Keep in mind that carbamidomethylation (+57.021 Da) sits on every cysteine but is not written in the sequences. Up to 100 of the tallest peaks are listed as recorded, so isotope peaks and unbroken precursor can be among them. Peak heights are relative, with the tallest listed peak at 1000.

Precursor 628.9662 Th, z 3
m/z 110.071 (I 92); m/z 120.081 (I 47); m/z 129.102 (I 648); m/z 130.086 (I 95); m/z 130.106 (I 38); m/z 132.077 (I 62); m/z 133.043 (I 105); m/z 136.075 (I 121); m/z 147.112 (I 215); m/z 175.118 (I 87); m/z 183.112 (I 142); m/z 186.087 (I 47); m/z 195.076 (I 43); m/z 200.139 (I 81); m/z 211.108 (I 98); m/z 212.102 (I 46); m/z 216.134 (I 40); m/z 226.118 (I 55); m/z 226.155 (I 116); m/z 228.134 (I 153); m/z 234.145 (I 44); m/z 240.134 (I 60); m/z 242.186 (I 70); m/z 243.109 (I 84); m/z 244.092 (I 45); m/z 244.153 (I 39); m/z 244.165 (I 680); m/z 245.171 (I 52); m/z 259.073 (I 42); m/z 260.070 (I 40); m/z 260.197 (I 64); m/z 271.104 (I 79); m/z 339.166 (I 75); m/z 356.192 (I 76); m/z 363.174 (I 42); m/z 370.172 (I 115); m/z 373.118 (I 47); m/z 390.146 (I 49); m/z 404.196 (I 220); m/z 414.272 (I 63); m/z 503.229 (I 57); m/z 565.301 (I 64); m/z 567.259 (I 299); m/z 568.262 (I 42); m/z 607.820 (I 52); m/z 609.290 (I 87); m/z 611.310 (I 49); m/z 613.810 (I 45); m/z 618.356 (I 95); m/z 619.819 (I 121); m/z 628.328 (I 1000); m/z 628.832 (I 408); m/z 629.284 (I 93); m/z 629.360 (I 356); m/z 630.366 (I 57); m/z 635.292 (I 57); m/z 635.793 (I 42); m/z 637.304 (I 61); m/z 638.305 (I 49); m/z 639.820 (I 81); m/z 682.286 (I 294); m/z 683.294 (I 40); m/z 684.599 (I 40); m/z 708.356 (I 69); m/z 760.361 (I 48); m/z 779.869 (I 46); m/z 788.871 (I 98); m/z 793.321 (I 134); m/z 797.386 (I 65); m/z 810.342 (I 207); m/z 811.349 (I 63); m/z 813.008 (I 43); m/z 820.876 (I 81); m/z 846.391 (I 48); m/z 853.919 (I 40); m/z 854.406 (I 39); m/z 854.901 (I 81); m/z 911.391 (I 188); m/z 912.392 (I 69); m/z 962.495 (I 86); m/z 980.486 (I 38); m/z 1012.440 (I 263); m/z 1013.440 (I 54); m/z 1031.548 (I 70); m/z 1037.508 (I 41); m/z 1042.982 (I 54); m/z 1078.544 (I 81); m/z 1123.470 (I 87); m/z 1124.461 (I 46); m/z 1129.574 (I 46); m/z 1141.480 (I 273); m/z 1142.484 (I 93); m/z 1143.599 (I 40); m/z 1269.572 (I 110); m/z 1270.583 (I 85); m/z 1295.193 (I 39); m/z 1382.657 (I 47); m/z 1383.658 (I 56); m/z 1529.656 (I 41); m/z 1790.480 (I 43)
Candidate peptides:
1. LNQM[+15.9949]LKETTQDYCPK, probability 99%
Modified residues: oxidation on M4 | Intensity explained: 52% | Precursor neutral mass: 1883.877 Da | Stretches of unproven order: L1-N2
Peak identities: 129.102: y1-H2O; 130.086: y1-NH3; 130.106: y1-H2O+i; 133.043: immonium C(cam); 136.075: immonium Y; 147.112: y1; 200.139: a2; 211.108: b2-NH3; 226.155: y2-H2O; 228.134: b2; 242.186: int LK; 243.109: int NQ; 244.092: int QD; 244.165: y2; 245.171: y2+i; 339.166: b3-NH3; 356.192: b3; 390.146: int NQM[+15.9949]; 404.196: y3; 503.229: b4; 567.259: y4; 568.262: y4+i; 635.292: y10²⁺; 635.793: y10²⁺+i; 682.286: y5; 683.294: y5+i; 793.321: y6-NH3; 810.342: y6; 811.349: y6+i; 911.391: y7; 912.392: y7+i; 1012.440: y8; 1013.440: y8+i; 1123.470: y9-H2O; 1124.461: y9-H2O+i; 1141.480: y9; 1142.484: y9+i; 1269.572: y10; 1270.583: y10+i; 1382.657: y11; 1383.658: y11+i

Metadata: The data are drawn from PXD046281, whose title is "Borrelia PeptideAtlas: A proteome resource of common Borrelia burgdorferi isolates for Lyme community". The sample was prepared from Borreliella burgdorferi. Recorded for this sample: run type: fraction series; strain: B31-5A4; extract: total proteome, high pH reversed-phase fractionation; fraction: fraction 1.